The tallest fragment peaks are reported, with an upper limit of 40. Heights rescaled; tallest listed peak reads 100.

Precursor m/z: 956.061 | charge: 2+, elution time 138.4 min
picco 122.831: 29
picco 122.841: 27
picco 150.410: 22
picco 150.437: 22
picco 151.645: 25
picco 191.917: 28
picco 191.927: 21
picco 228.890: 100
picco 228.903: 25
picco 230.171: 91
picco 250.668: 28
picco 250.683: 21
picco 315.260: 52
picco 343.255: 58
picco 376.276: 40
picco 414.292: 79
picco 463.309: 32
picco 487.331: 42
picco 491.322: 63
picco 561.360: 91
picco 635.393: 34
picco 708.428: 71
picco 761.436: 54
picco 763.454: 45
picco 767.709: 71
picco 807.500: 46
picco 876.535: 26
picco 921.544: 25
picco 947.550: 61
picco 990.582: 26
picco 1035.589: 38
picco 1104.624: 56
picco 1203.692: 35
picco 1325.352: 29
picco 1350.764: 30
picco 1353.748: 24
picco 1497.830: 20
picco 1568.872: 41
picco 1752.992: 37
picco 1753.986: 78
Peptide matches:
#1 (+229.16)-IAFFVNNIQATSK(+229.16) (prob. 99%)
PTMs: a TMT 6/10/11-plex tag on the N-terminus and a TMT 6/10/11-plex tag on K13 | Chemical formula: C83[13C]8H145N19[15N]2O23 | Monoisotopic mass: 1910.1031 Da | Bond coverage: 11 of 12 | Observed mass: 1910.107 Da
Ion assignments: 376.276 y1+, 463.309 y2+, 635.393 y4+, 763.454 y5+, 876.535 y6+, 990.582 y7+, 1104.624 y8+, 1203.692 y9+, 1350.764 y10+, 1497.830 y11+, 1568.872 y12+, 343.255 b1+, 414.292 b2+, 561.360 b3+, 708.428 b4+, 807.500 b5+, 921.544 b6+, 1035.589 b7+, 315.260 a1+, 947.550 prec-NH3++, 230.171 whole tag

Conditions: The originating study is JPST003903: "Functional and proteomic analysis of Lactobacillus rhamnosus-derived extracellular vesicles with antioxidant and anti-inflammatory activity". Sampled organism(s): Lacticaseibacillus rhamnosus. Recorded for this sample: strain: BS-Pro-8 (KCTC 15876BP); material: bacterial vesicles (extracellular vesicles and cell-derived vesicles, pooled); method: TMT 6-plex, nano-LC C18, Orbitrap Exploris 480; tmt channels: extracellular vesicles and cell-derived vesicles. Enzyme: trypsin. The experiment used HCD for fragmentation.